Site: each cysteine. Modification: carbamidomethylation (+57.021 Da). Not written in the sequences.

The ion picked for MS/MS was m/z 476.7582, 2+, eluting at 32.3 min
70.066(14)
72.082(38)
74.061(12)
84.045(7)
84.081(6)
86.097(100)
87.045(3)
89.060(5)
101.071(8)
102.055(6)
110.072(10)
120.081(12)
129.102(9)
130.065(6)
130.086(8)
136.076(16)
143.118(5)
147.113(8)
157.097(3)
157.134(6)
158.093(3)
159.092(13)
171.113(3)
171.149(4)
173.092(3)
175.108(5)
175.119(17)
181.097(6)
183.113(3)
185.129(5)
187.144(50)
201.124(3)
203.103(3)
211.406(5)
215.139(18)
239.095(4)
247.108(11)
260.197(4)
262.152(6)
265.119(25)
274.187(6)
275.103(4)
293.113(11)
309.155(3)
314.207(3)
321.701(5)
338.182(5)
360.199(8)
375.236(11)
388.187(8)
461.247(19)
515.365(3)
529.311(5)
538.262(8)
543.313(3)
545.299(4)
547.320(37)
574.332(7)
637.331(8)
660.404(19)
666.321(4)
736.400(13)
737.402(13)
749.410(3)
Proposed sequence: EYLATLSR
Estimated confidence: 98%
Molecular formula: C42H69N11O14; Bond coverage: 5 of 7; Protein match: C4-dicarboxylate ABC transporter substrate-binding protein (H16_A1508, Q0KBI1); Protein positions: 270-277; Organism: Cupriavidus necator; Residues the ladder does not order: E1-Y2, A4-T5
Peak labels: 86.097: L/I immonium, 547.320: y(5)+, 265.119: a(2)+, 660.404: y(6)+, 175.119: y(1)+, 136.076: Y immonium, 74.061: T immonium, 293.113: b(2)+, 375.236: y(3)+, 388.187: b(3)-H2O+, 84.045: E-H2O immonium, 102.055: a(1)+, 262.152: y(2)+, 529.311: y(5)-H2O+, 321.701: y(6)-H2O++, 275.103: b(2)-H2O+, 158.093: y(1)-NH3+
Apparently also in the isolation window: ALSHADAWLTGQR (3+, m/z 475.91): 185.129: b(2)+, 360.199: y(3)+, 461.247: y(4)+, 574.332: y(5)+, 666.321: b(7)+

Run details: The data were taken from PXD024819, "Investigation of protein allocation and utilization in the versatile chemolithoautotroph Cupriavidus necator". The specimen is from Cupriavidus necator H16. Experimental condition: strain: H16 (DSM 428); genome: GCA_000009285.2; material: whole cells; setting: chemostat steady state; medium: minimal medium, ammonium limitation (fructose carbon source); dilution rate: 0.20 per hour. The sample was digested using trypsin. Recorded with HCD fragmentation (instrument: Q Exactive HF).